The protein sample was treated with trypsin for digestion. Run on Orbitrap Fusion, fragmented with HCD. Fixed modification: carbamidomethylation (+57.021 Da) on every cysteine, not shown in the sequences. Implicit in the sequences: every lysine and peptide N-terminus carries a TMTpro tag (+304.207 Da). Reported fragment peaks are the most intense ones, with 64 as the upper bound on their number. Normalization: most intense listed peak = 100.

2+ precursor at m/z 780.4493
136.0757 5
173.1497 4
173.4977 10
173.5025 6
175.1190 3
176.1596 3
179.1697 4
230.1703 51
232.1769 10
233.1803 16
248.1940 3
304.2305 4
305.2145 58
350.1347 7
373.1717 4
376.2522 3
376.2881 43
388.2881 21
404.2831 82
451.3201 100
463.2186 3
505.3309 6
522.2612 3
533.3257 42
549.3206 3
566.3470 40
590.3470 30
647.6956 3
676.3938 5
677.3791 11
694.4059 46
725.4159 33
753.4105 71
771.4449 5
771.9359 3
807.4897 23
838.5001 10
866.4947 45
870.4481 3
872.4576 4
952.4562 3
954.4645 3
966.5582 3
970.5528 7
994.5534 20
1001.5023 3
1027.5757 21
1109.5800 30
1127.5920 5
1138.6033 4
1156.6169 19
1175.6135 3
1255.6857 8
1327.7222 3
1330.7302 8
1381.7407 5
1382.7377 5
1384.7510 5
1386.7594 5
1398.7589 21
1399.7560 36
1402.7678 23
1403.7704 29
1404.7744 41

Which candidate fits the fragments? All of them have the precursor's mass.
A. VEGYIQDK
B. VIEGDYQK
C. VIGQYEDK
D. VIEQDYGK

Option A. In terms of matched b and y ions, the counts are 14 for A, 5 for B, 7 for C and 5 for D.

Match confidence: 99%
Assigned peaks: 136.0757: immonium Y; 305.2145: intact tag; 350.1347: internal EGY; 376.2881: a1; 404.2831: b1; 451.3201: y1; 463.2186: internal EGYI; 505.3309: a2; 533.3257: b2; 549.3206: y2-17; 566.3470: y2; 590.3470: b3; 676.3938: y3-18; 677.3791: y3-17; 694.4059: y3; 725.4159: a4; 753.4105: b4; 771.4449: parent-18(2+); 771.9359: parent-17(2+); 807.4897: y4; 838.5001: a5; 866.4947: b5; 966.5582: a6; 970.5528: y5; 994.5534: b6; 1027.5757: y6; 1109.5800: b7; 1138.6033: y7-18; 1156.6169: y7